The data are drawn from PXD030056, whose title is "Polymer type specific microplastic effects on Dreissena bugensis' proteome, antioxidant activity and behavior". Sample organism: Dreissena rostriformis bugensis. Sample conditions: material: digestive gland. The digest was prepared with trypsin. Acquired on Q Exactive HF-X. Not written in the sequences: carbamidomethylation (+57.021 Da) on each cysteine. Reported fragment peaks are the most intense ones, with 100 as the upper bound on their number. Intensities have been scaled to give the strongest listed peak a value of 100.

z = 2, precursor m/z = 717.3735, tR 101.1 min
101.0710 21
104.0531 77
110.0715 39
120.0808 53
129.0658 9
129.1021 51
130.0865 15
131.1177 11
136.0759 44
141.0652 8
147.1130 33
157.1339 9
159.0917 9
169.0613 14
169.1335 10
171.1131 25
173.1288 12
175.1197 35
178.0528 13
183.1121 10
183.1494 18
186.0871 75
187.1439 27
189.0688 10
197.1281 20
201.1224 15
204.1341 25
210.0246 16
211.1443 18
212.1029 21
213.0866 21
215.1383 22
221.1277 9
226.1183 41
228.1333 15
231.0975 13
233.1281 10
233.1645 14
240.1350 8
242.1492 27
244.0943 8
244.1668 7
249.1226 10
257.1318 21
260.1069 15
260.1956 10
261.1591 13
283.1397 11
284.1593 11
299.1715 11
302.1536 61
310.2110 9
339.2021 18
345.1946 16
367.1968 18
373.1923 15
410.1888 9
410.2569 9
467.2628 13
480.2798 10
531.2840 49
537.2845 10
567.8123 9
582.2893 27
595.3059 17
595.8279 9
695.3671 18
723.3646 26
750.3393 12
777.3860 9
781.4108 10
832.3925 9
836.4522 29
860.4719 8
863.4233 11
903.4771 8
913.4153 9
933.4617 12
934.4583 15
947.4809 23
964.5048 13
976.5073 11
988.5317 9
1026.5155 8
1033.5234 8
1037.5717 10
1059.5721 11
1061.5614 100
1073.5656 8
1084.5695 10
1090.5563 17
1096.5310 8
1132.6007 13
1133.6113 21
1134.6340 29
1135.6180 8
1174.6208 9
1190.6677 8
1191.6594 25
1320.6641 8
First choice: LGMAPQIQDLYGK (0.99)
Mods: none; Elemental formula: C64H104N16O19S; Precursor mass error: -4.2 ppm; Explained intensity: 42%; Backbone bonds with an ion: 12 of 12; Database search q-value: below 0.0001; Stretches of unproven order: none
Fragment annotation: immonium Q (101.0710) | immonium M (104.0531) | y1-H2O (129.1021) | y1-NH3 (130.0865) | immonium Y (136.0759) | y1 (147.1130) | b2 (171.1131) | y2 (204.1341) | internal GMA (260.1069) | b3 (302.1536) | internal PQI (339.2021) | a4 (345.1946) | y3 (367.1968) | b4 (373.1923) | internal PQIQ (467.2628) | y4 (480.2798) | y9 2+ (531.2840) | internal PQIQD (582.2893) | y5 (595.3059) | internal PQIQDL (695.3671) | y6 (723.3646) | y7 (836.4522) | y8-NH3 (947.4809) | y8 (964.5048) | y9 (1061.5614) | y10 (1132.6007) | y12 (1320.6641)